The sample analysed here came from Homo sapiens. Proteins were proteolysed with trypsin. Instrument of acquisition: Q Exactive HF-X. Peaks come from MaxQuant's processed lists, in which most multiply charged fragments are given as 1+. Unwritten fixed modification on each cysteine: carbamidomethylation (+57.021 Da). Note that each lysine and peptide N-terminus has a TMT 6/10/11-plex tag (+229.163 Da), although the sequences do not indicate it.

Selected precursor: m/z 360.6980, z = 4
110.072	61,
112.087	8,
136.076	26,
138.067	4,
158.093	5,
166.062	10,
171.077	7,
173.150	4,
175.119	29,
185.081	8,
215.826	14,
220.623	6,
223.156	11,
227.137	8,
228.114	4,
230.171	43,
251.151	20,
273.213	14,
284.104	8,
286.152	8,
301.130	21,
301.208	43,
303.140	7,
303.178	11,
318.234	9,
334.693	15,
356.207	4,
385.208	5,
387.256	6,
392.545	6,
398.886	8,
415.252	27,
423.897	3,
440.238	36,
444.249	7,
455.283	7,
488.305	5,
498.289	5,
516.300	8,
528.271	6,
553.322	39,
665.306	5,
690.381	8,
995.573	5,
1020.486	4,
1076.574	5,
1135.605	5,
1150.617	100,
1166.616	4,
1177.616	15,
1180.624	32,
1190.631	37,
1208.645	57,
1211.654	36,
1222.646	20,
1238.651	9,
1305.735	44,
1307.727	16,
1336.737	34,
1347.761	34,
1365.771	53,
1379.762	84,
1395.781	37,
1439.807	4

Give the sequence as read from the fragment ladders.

Converting the precursor at m/z 360.6980 (4+) to neutral mass gives 1438.763 Da.

y ions in order from the C-terminus, measured from water plus a proton (19.018):
y1 175.119: +156.101 = R
y2 303.178: +128.059 = Q
y3 440.238: +137.060 = H
y4 553.322: +113.084 = L/I
y5 690.381: +137.059 = H
Last y -> MH+ (whole peptide): 749.39 = a stretch that the mass alone does not identify

From the N-terminus, the b series, with one proton (1.007) as its origin:
b1 301.208: +300.201 = A with the terminal +229.16
b2 415.252: +114.044 = N
b3 516.300: +101.048 = T

The complement of y 690.381 lies 234.10 from b 516.300: a gap that may be A + Y, or F + S, or H + P (this step gives no order)

Partial sequence: ANT{234.10}HLHQR. Each L may be isoleucine.

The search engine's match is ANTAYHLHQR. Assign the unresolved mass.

234.10: AY, 234.100 by calculation
The whole peptide comes to 1438.763 Da, against 1438.763 measured.

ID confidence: secure, 99%
Ion assignments: 110.072 [H immonium], 112.087 [R-NH3 immonium], 136.076 [Y immonium], 158.093 [y1-NH3+], 175.119 [y1+], 220.623 [y3++], 230.171 [intact tag], 273.213 [a1+], 286.152 [y2-NH3+], 301.208 [b1+], 303.178 [y2+], 387.256 [a2+], 415.252 [b2+], 440.238 [y3+], 488.305 [a3+], 498.289 [b3-H2O+], 516.300 [b3+], 553.322 [y4+], 690.381 [y5+]